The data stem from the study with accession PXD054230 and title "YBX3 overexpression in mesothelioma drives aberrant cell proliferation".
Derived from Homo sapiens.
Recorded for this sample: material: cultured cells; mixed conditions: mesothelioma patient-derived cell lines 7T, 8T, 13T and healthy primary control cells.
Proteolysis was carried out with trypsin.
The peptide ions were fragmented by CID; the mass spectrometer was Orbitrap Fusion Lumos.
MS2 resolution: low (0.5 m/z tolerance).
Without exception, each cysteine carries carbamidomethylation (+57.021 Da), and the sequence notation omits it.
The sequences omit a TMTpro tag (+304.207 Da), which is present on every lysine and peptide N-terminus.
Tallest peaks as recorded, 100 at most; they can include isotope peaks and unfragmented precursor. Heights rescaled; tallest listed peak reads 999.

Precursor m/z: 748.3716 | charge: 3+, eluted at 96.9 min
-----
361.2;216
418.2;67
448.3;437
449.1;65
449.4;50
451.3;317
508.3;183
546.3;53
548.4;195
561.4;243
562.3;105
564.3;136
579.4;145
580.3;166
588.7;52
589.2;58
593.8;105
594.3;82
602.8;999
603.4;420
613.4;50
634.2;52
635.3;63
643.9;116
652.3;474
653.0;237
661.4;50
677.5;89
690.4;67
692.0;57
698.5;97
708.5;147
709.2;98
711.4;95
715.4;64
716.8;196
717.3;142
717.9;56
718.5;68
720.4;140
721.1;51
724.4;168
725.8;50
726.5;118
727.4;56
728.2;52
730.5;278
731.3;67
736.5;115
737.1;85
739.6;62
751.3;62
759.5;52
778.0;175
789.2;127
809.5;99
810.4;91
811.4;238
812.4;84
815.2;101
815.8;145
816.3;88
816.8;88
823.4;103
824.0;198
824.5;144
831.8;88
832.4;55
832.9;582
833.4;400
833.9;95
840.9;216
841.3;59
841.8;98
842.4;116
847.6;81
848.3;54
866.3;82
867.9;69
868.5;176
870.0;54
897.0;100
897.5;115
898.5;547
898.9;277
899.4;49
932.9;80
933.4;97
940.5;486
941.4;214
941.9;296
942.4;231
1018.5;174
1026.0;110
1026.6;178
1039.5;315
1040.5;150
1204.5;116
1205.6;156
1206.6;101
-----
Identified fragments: y2 +WR (361.2), y3 +S (448.3), y4 +L (561.4), y5 +Y (724.4), y6 +S (811.4), y7 +E (940.5), y8 +V (1039.5), y9^2 +W (613.4), b1 +L (418.2), b2 +Q (546.3), b6 (1018.5), b7 +W (1204.5), b7^2 (602.8), b8^2 +V (652.3), b9^2 +E (716.8), b12^2 +SYL (898.5), b13^2 +S (941.9), y10-H2O^2 (661.4), b10-H2O^2 (751.3), b11-H2O^2 (832.9), y3 isotope (449.1), y4 isotope (562.3), y6 isotope (812.4), y7 isotope (941.4), y8 isotope (1040.5)
First choice: LQQDDNWVESYLSWR
Confidence in the match: confident
PTMs: only the fixed ones
Elemental formula: C95[13C]7H148N24[15N]2O31
Calculated monoisotopic mass: 2242.0979 Da
Error: -2.2 ppm
Intensity explained: 42%
Cleavages seen: 10 of 14
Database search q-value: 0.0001
Protein: Motile sperm domain-containing protein 2 (MOSPD2, Q8NHP6)
Order taken from the database: Q3-N6, W14-R15